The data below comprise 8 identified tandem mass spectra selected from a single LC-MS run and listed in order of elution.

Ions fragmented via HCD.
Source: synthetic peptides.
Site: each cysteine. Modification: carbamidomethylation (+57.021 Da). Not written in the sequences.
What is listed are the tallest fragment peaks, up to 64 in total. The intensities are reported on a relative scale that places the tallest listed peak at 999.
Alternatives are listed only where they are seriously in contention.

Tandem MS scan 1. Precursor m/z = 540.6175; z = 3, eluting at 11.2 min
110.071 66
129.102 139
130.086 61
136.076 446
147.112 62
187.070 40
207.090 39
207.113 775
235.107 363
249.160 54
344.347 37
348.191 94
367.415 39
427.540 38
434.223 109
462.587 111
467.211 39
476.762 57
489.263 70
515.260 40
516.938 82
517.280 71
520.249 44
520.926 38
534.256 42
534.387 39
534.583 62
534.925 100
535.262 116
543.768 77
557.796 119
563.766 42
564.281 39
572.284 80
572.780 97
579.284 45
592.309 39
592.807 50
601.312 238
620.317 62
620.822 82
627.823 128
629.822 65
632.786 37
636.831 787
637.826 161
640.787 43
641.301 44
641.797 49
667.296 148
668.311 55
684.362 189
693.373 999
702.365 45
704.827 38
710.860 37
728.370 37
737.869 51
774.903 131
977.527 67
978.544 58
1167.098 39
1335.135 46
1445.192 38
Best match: AYLASHHRLHTGEK
ID confidence: 99%
Modifications: none
Backbone bonds with an ion: 9 of 13
Observed mass: 1618.831 Da
Order not shown by the fragments: H7-R8, L9-H10, T11-E13
Fragment assignments:
110.07 → immonium H
129.10 → y1-H2O
130.09 → y1-NH3
136.08 → immonium Y
147.11 → y1
187.07 → int(GE)
207.11 → a2
235.11 → b2
348.19 → b3
434.22 → y4
462.59 → y12+++
489.26 → y8++
516.94 → y13+++
557.80 → y9++
592.31 → y10-H2O++
592.81 → y10-H2O++ M+1
601.31 → y10++
627.82 → y11-H2O++
636.83 → y11++
684.36 → y6
693.37 → y12++
728.37 → b13-H2O++
774.90 → y13++
977.53 → y8

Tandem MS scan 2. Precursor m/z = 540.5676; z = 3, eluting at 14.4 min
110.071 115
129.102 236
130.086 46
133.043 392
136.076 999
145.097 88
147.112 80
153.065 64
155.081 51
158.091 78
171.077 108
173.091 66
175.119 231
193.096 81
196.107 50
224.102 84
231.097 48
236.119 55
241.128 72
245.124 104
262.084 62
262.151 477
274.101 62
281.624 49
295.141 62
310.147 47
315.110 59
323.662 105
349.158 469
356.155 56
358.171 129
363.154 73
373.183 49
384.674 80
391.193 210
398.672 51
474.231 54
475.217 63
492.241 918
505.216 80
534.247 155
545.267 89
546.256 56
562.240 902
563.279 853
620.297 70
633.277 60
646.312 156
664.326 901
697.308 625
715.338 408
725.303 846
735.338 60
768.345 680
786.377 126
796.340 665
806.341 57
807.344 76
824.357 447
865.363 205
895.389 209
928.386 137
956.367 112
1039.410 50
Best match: TRSCGYACTATESR
ID confidence: 99%
Modifications: only the fixed ones
Backbone bonds with an ion: 10 of 13
Observed mass: 1618.681 Da
Order not shown by the fragments: T1-C4
Fragment assignments:
133.04 → immonium C(cam)
136.08 → immonium Y
145.10 → int(TA-CO)
155.08 → int(TA-H2O)
158.09 → y1-NH3
173.09 → int(TA)
175.12 → y1
231.10 → int(TE)
241.13 → b2-NH3
245.12 → y2-NH3
262.08 → int(CT)
262.15 → y2
281.62 → b5++
323.66 → y6-H2O++
363.15 → b6++
373.18 → y3-H2O
391.19 → y3
398.67 → b7++
474.23 → y4-H2O
475.22 → y4-NH3
492.24 → y4
505.22 → b4
534.25 → a5
545.27 → y5-H2O
546.26 → y5-NH3
562.24 → b5
563.28 → y5
646.31 → y6-H2O
664.33 → y6
697.31 → a6
725.30 → b6
768.35 → a7
796.34 → b7
806.34 → y7-H2O
824.36 → y7
895.39 → y8
956.37 → b8
1039.41 → b9-H2O

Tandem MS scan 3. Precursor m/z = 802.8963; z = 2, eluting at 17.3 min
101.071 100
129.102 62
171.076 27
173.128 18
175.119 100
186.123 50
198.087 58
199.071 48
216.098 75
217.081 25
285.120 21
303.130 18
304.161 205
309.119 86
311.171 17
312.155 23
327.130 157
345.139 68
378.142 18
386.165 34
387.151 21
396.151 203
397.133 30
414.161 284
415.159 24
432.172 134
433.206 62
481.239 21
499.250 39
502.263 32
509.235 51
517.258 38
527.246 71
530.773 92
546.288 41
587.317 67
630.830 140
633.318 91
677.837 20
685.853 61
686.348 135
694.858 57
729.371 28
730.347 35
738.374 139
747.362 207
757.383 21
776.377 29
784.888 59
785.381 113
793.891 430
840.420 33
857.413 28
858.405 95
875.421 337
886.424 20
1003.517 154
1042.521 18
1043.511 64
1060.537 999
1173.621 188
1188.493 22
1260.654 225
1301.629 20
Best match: ESQSIGKQNSLEER
ID confidence: 99%
Modifications: none
Backbone bonds with an ion: 13 of 13
Observed mass: 1603.778 Da
Order not shown by the fragments: none
Fragment assignments:
101.07 → immonium Q
175.12 → y1
186.12 → int(GK)
198.09 → int(SQ-H2O)
199.07 → b2-H2O
216.10 → int(SQ)
217.08 → b2
285.12 → int(SQS-H2O)
303.13 → int(SQS)
304.16 → y2
327.13 → b3-H2O
345.14 → b3
414.16 → b4-H2O
432.17 → b4
433.21 → y3
502.26 → y8++
527.25 → b5-H2O
530.77 → y9++
546.29 → y4
587.32 → y10++
630.83 → y11++
633.32 → y5
685.85 → y12-H2O++
686.35 → y12-NH3++
694.86 → y12++
729.37 → y13-H2O++
738.37 → y13++
747.36 → y6
793.89 → prec-H2O++
840.42 → b8-H2O
857.41 → y7-H2O
875.42 → y7
1003.52 → y8
1042.52 → y9-H2O
1043.51 → y9-NH3
1060.54 → y9
1173.62 → y10
1260.65 → y11
1301.63 → b12

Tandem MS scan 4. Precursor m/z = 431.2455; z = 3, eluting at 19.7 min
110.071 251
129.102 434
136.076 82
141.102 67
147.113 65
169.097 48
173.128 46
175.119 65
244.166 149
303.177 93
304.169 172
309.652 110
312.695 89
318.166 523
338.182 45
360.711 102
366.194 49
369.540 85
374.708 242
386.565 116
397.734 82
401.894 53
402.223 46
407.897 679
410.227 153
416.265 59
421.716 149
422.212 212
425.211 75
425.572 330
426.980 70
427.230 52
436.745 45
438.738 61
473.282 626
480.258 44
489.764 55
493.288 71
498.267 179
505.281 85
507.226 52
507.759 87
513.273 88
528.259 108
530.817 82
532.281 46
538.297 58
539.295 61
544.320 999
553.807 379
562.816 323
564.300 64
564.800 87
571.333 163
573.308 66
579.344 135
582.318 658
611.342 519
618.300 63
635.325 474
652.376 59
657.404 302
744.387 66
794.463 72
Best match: KGPGSAHLAGLAGR
ID confidence: 99%
Modifications: none
Backbone bonds with an ion: 11 of 13
Observed mass: 1290.715 Da
Order not shown by the fragments: G4-S5, A12-G13
Fragment assignments:
110.07 → immonium H
169.10 → b2-NH3
175.12 → y1
303.18 → y3
309.65 → b7-NH3++
318.17 → b7++
366.19 → b8-NH3++
369.54 → y12+++
374.71 → b8++
397.73 → y8++
410.23 → b9++
416.27 → y4
425.57 → prec-NH3+++
427.23 → b5
438.74 → b10++
473.28 → y5
480.26 → b6-H2O
498.27 → b6
505.28 → y11++
544.32 → y6
553.81 → y12++
573.31 → y13-H2O++
582.32 → y13++
618.30 → b7-NH3
635.33 → b7
657.40 → y7
794.46 → y8

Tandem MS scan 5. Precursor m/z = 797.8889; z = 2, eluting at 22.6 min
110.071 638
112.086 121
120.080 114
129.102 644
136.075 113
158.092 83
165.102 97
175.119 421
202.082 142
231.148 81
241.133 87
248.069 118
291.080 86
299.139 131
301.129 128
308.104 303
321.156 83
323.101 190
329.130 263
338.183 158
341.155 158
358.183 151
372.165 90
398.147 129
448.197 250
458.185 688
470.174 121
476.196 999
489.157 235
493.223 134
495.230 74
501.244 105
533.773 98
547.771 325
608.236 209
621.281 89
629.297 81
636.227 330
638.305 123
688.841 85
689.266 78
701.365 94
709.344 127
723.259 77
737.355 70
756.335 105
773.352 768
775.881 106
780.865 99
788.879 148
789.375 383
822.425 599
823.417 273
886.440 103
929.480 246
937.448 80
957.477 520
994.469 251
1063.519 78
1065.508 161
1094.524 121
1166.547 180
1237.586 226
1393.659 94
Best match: NSRATAGDIAHYYR
ID confidence: 99%
Modifications: none
Backbone bonds with an ion: 12 of 13
Observed mass: 1593.763 Da
Order not shown by the fragments: N1-S2
Fragment assignments:
110.07 → immonium H
112.09 → immonium R-NH3
136.08 → immonium Y
158.09 → y1-NH3
175.12 → y1
202.08 → b2
301.13 → int(HY)
321.16 → y2-NH3
338.18 → y2
341.16 → b3-NH3
358.18 → b3
372.17 → int(AHY)
501.24 → y3
547.77 → b11++
621.28 → y4-NH3
629.30 → b12++
638.31 → y4
688.84 → y12-NH3++
709.34 → y5
756.34 → b8-NH3
773.35 → b8
788.88 → prec-H2O++
789.38 → prec-NH3++
822.43 → y6
886.44 → b9
929.48 → a10
937.45 → y7
957.48 → b10
994.47 → y8
1065.51 → y9
1094.52 → b11
1166.55 → y10
1237.59 → y11

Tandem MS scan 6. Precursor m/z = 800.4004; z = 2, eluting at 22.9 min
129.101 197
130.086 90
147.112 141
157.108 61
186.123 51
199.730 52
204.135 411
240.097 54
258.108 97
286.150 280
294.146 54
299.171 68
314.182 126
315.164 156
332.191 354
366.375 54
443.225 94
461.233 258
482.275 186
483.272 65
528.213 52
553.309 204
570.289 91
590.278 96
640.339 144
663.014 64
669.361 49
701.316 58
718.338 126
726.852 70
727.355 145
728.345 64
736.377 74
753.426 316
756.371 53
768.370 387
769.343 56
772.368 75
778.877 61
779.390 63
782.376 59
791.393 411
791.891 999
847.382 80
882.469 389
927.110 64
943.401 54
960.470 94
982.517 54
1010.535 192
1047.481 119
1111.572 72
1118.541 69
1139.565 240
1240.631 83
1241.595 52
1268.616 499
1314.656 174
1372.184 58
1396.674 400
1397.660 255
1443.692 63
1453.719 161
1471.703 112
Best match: REPVASLEQEEQGK
ID confidence: 99%
Modifications: none
Backbone bonds with an ion: 12 of 13
Observed mass: 1598.786 Da
Order not shown by the fragments: P3-V4
Fragment assignments:
129.10 → y1-H2O
130.09 → y1-NH3
147.11 → y1
186.12 → y2-H2O
204.14 → y2
240.10 → int(EQ-H2O)
258.11 → int(EQ)
286.15 → b2
314.18 → y3-H2O
315.16 → y3-NH3
332.19 → y3
443.23 → y4-H2O
461.23 → y4
482.28 → b4
553.31 → b5
570.29 → b10++
590.28 → y5
640.34 → b6
701.32 → y6-NH3
718.34 → y6
727.36 → b13++
753.43 → b7
791.39 → prec-H2O++
791.89 → prec-NH3++
847.38 → y7
882.47 → b8
960.47 → y8
1010.54 → b9
1047.48 → y9
1111.57 → a10
1118.54 → y10
1139.57 → b10
1268.62 → b11
1314.66 → y12
1396.67 → b12
1443.69 → y13
1453.72 → b13

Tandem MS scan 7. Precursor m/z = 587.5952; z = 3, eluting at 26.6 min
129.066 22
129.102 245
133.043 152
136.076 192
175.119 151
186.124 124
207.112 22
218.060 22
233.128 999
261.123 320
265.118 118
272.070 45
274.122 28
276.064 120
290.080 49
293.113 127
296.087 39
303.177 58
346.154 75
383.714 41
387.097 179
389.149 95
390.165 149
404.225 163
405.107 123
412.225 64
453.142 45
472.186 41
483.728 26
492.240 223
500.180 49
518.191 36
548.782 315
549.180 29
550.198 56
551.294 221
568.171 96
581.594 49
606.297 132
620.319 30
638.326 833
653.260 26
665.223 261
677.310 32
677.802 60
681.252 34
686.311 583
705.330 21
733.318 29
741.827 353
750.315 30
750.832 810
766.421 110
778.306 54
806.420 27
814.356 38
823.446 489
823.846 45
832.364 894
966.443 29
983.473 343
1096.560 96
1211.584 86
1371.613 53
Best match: PYECDLCGKSFTQR
ID confidence: 99%
Modifications: only the fixed ones
Backbone bonds with an ion: 13 of 13
Observed mass: 1759.764 Da
Order not shown by the fragments: none
Fragment assignments:
133.04 → immonium C(cam)
136.08 → immonium Y
175.12 → y1
186.12 → int(GK)
218.06 → int(CG)
233.13 → a2
261.12 → b2
265.12 → int(YE-CO)
272.07 → int(EC-H2O)
274.12 → int(LC)
276.06 → int(CD)
290.08 → int(EC)
293.11 → int(YE)
303.18 → y2
346.15 → int(CGK)
383.71 → y6++
387.10 → int(ECD-H2O)
389.15 → int(CDL)
390.17 → b3
404.23 → y3
405.11 → int(ECD)
412.23 → y7++
453.14 → int(YEC)
483.73 → y8-NH3++
492.24 → y8++
518.19 → int(ECDL)
548.78 → y9++
549.18 → int(CDLC)
550.20 → b4
551.29 → y4
568.17 → int(YECD)
581.59 → prec-H2O+++
606.30 → y10++
620.32 → y5-H2O
638.33 → y5
665.22 → b5
677.31 → y11-H2O++
677.80 → y11-NH3++
686.31 → y11++
741.83 → y12-H2O++
750.32 → a6
750.83 → y12++
766.42 → y6
778.31 → b6
806.42 → y7-NH3
823.45 → y7
823.85 → y13-NH3++
832.36 → y13++
966.44 → y8-NH3
983.47 → y8
1096.56 → y9
1211.58 → y10
1371.61 → y11

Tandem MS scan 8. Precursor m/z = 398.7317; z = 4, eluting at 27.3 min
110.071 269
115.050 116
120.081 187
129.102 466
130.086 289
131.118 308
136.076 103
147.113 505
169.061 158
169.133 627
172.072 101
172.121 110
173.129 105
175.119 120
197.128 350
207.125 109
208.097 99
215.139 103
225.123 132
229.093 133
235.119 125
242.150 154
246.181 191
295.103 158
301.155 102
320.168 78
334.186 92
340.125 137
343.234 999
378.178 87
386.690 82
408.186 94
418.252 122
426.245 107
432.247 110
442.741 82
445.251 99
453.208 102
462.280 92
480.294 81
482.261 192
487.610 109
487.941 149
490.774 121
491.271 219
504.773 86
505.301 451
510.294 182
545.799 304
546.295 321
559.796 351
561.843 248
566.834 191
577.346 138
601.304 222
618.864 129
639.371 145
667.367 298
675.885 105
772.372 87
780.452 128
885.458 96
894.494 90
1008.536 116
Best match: IQGGNIYRLPHPVK
ID confidence: 99%
Modifications: none
Backbone bonds with an ion: 9 of 13
Observed mass: 1590.898 Da
Order not shown by the fragments: I1-Q2, Y7-L9
Fragment assignments:
110.07 → immonium H
129.10 → y1-H2O
130.09 → y1-NH3
136.08 → immonium Y
147.11 → y1
172.12 → y3++
225.12 → b2-NH3
229.09 → int(GGN)
242.15 → b2
246.18 → y2
334.19 → int(HPV)
343.23 → y3
442.74 → b8-H2O++
453.21 → b5-NH3
462.28 → y4-H2O
480.29 → y4
505.30 → y8++
561.84 → y9++
577.35 → y5
618.86 → y10++
667.37 → y12-NH3++
675.89 → y12++
885.46 → b8-NH3